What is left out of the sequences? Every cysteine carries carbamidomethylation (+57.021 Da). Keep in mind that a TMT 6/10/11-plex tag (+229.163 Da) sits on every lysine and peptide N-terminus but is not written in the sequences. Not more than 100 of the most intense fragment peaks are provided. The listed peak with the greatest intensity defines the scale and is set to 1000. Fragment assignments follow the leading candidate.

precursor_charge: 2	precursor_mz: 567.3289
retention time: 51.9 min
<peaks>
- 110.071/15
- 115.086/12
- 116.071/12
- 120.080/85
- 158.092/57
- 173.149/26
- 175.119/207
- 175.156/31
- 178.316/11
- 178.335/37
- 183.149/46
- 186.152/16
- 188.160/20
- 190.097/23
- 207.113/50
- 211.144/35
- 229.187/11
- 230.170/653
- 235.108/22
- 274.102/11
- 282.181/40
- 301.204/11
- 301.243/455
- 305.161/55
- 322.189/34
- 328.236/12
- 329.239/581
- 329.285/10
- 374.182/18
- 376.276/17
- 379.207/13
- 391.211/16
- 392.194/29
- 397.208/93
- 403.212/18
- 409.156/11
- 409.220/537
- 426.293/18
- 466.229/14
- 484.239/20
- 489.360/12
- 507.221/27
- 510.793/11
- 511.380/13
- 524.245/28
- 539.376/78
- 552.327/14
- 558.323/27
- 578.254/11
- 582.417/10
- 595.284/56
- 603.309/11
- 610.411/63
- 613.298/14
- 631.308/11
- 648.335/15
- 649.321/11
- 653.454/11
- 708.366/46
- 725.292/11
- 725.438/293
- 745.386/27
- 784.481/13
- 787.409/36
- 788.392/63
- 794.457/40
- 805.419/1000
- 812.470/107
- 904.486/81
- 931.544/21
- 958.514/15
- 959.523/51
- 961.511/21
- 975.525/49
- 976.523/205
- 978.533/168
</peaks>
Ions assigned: y1 (175.119); y2 (322.189); y3 (409.220); y4 (524.245); y5 (595.284); y6 (708.366); y7 (805.419); y7^2 (403.212); b1 (329.239); b2 (426.293); b3 (539.376); b4 (610.411); b5 (725.438); b6 (812.470); y1-NH3 (158.092); y2-NH3 (305.161); y3-H2O (391.211); y3-NH3 (392.194); y4-NH3 (507.221); y5-NH3 (578.254); y7-H2O (787.409); y7-NH3 (788.392); b6-H2O (794.457); a1 (301.243); a3 (511.380); a4 (582.417); precursor-H2O^2 (558.323); internal PL-CO (183.149); internal SF-CO (207.113); internal PL (211.144); internal SF (235.108); internal ADS (274.102); internal PLA (282.181); internal PLAD (397.208); internal PLADS (484.239); internal PLADSF (631.308); F immonium (120.080); intact tag (230.170)
Rank 1: VPLADSFR, probability 99%
Modifications: only the fixed ones
Matched intensity: 82%
Cleavages seen: 7 of 7
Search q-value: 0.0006

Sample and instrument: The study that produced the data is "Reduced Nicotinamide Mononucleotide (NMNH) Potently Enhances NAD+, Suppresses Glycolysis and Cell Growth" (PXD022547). The sample derives from Homo sapiens. The proteins underwent trypsin digestion. Acquisition: HCD on Orbitrap Fusion Lumos.